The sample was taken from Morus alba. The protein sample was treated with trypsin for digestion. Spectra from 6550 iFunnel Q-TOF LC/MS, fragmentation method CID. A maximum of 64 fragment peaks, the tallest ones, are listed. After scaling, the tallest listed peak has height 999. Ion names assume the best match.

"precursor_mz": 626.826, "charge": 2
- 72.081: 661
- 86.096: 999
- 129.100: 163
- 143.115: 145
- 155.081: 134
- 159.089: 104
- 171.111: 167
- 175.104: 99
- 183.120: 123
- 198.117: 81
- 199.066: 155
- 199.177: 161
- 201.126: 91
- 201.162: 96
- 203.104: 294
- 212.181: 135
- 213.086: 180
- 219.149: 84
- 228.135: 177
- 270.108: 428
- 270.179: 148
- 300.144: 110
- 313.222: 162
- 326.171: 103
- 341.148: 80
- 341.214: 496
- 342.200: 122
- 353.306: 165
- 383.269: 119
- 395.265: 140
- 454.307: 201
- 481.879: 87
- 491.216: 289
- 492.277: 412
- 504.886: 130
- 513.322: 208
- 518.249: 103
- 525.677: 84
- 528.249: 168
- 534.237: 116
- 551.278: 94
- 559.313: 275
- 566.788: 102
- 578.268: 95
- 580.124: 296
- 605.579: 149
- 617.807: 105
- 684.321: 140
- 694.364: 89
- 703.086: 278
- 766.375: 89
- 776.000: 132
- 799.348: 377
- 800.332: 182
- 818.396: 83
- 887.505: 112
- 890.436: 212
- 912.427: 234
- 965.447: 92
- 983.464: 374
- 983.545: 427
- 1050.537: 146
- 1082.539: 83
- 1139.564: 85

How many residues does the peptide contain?
It contains 12 residues.

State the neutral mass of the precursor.
1251.637 Da, the result of (m/z minus 1.00728) times 2.

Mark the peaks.
L/I immonium = 86.096, V immonium = 72.081, b4 = 341.214, y7 = 799.348, y9 = 983.464, y8 = 912.427, b5 = 454.307, int(GVA) = 228.135, b2 = 171.111, y1-H2O = 129.100, a4 = 313.222, b3 = 270.179, a2 = 143.115, y6 = 684.321, precursor-H2O(2+) = 617.807, y9-H2O = 965.447, y11 = 1139.564, y10 = 1082.539

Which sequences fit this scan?
IGVAIDFSESSK [secure, 99%]

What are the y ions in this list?
y6, y7, y8, y9, y10 and y11.

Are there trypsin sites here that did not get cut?
Zero missed sites.

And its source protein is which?
UspA domain-containing protein (L484_023651, W9RS34, Morus notabilis), residues 7 to 18.

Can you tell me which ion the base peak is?
Peak m/z 86.096 -> L/I immonium: the immonium ion of leucine or isoleucine.